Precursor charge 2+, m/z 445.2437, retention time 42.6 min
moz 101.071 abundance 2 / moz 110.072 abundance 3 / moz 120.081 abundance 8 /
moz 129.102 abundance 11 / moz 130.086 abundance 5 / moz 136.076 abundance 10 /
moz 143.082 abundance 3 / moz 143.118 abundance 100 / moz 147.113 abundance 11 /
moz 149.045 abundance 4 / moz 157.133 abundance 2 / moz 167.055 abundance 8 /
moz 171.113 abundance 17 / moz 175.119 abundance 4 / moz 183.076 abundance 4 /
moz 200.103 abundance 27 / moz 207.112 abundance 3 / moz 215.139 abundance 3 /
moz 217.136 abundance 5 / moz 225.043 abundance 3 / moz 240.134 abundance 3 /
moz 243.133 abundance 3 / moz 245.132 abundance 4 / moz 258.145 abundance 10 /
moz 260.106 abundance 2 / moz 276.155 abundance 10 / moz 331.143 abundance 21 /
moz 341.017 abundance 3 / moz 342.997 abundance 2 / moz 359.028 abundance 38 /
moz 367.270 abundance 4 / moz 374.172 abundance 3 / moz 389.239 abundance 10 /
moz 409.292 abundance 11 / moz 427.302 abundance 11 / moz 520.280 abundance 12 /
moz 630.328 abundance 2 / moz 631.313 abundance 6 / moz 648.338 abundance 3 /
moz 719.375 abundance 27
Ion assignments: {"y_1": 147.11, "y_2": 276.16, "y_3": 389.24, "y_4": 520.28, "y_5": 648.34, "y_6": 719.38, "b_2": 171.11, "y_1-H2O": 129.10, "y_1-NH3": 130.09, "y_2-H2O": 258.15, "y_5-H2O": 630.33, "y_5-NH3": 631.31, "a_2": 143.12, "AQ internal": 200.10, "IE-CO internal": 215.14, "MI-CO internal": 217.14, "IE internal": 243.13, "MI internal": 245.13, "QM internal": 260.11, "AQM internal": 331.14, "MIE internal": 374.17, "imm Q": 101.07}
Suggested sequence: GIAQMIEK (confidence 99%)
Mods: none
Calculated mass: 888.4739 Da
Bond coverage: 6 of 7
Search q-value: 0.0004
Measured neutral mass: 888.473 Da
Order not fixed by the main ion series: G1-I2

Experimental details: The sample was sourced from Drosophila melanogaster. Digestion was done with trypsin. Acquisition details: instrument Q Exactive, fragmentation HCD.